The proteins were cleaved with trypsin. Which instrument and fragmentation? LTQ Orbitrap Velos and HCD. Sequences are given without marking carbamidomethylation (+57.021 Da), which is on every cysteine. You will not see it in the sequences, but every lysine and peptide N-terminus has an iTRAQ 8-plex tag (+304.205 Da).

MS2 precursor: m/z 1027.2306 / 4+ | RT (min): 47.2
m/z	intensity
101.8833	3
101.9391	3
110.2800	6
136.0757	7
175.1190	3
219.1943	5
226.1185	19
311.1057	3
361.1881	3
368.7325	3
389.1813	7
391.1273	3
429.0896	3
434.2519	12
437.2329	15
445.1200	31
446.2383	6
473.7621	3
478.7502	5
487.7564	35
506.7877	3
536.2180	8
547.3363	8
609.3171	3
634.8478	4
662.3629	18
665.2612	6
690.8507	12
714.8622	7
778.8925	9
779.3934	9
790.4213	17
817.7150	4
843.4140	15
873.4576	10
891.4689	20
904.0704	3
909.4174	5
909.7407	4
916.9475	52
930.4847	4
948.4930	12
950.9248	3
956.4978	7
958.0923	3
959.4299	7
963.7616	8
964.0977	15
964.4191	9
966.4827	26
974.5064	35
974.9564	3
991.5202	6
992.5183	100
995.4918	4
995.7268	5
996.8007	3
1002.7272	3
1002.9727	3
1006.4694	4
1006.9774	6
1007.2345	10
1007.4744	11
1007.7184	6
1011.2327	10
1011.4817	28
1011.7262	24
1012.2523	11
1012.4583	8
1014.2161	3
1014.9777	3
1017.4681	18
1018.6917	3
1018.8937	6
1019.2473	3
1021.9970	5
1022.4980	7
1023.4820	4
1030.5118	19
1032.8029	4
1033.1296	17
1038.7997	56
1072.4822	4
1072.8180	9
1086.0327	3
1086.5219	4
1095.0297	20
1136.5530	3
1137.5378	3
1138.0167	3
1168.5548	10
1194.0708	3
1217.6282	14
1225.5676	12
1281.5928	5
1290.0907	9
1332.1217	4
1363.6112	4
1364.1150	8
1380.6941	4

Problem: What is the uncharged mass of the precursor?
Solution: Mass (neutral) 4104.893 Da, computed as (m/z − 1.00728) × 4.

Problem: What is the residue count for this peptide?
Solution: 27 residues long.

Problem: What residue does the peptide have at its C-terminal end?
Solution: The residue is arginine (R).

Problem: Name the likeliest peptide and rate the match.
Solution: {"ELDQTTPQYM[Oxidation]ENM[Oxidation]EQVFEQCQQFEEKR": 0.99}

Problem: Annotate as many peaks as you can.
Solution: b6 992.52 | y21+++ 1038.80 | y11++ 916.95 | b6-H2O 974.51 | p-CH4SO++++ 13C 1011.48 | y12++ 966.48 | p-CH4SO++++ 13C2 1011.73 | y14++ 1095.03 | b5 891.47 | y13++ 1030.51 | int(PQ) 226.12 | b3 662.36 | b4 790.42 | y19+++ 13C 964.10 | y10++ 843.41 | b8 1217.63 | b1 434.25 | y16++ 1225.57 | b5-H2O 873.46 | y15++ 1168.55 | p-CH4SO++++ 1011.23 | y19+++ 13C2 964.42 | y17++ 1290.09 | y9++ 13C 779.39 | y9++ 778.89 | y22+++ 13C 1072.82 | b2 547.34 | y18++ 13C 1364.12 | int(PQYM[Oxidation]) 536.22 | y19+++ 963.76 | int(PQY) 389.18 | y8++ 714.86 | y13-NH3++ 13C 1022.50 | immonium Y 136.08 | int(PQYM[Oxidation]E) 665.26 | y18+++ 909.42 | y13-NH3++ 1022.00 | y18++ 1363.61 | y18+++ 13C 909.74 | b9 1380.69 | y7++ 634.85 | y14-NH3++ 1086.52 | y22+++ 1072.48 | y5++ 506.79 | y15-CH4SO++ 1136.55 | int(M[Oxidation]EN) 391.13 | int(YM[Oxidation]) 311.11 | y1 175.12 | y14-H2O++ 1086.03 | y3++ 368.73

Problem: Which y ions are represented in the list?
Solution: y1, y3, y5, y7, y8, y9, y10, y11, y12, y13, y14, y15, y16, y17, y18, y19, y21 and y22.

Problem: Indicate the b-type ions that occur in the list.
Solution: b1, b2, b3, b4, b5, b6, b8 and b9.